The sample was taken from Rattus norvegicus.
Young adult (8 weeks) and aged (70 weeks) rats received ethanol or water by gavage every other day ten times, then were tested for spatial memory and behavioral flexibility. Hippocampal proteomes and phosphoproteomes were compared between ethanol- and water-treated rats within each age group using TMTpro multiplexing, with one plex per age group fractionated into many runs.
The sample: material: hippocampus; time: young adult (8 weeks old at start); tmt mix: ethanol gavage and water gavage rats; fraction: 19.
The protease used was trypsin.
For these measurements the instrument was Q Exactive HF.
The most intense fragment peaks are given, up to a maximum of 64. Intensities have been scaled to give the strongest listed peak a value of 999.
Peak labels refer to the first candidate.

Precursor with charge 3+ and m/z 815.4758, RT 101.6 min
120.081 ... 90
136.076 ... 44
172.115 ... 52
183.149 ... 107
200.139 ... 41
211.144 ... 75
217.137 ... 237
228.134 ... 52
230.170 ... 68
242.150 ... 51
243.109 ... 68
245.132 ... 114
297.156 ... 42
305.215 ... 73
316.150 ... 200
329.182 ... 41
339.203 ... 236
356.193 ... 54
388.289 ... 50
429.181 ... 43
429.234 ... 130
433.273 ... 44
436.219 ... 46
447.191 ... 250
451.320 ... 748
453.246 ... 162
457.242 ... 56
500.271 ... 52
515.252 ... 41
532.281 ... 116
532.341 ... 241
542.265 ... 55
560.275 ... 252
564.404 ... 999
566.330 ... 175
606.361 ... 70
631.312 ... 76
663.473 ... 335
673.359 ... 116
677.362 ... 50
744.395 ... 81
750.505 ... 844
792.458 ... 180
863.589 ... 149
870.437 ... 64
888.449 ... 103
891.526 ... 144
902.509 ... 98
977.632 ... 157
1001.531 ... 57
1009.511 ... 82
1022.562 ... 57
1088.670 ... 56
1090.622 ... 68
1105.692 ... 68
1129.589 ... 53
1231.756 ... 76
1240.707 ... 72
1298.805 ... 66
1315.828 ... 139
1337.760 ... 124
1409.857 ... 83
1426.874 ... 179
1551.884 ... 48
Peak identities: y2 = 564.40 | y4 = 750.51 | y1 = 451.32 | y3 = 663.47 | b5 = 560.28 | b4 = 447.19 | a2 = 217.14 | int IQP = 339.20 | int ISD = 316.15 | int PLQNL = 566.33 | int PLQN = 453.25 | y6 = 977.63 | y5 = 863.59 | y9 = 1315.83 | int ISDL = 429.23 | a5 = 532.28 | b6 = 673.36 | b2 = 245.13 | int PL-CO = 183.15 | b9 = 888.45 | b7 = 744.40 | int PL = 211.14 | intact tag = 305.22 | int QN = 243.11 | y7 = 1105.69 | y9-NH3 = 1298.81 | b9-H2O = 870.44 | b10 = 1001.53 | y7-NH3 = 1088.67 | b5-H2O = 542.27 | int LQN = 356.19 | b11 = 1129.59 | int NL = 228.13 | int IQ = 242.15 | b4-H2O = 429.18 | int NL-CO = 200.14 | int IASG = 329.18
Match: MISDLIASGIQPLQNLSVLK[+304.2071] (confidence 99%)
Mods: a TMTpro tag on K20; Share of listed intensity explained: 75%; Bonds covered: 15 of 19; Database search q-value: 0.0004; Organism: Rattus norvegicus; Neutral mass: 2443.406 Da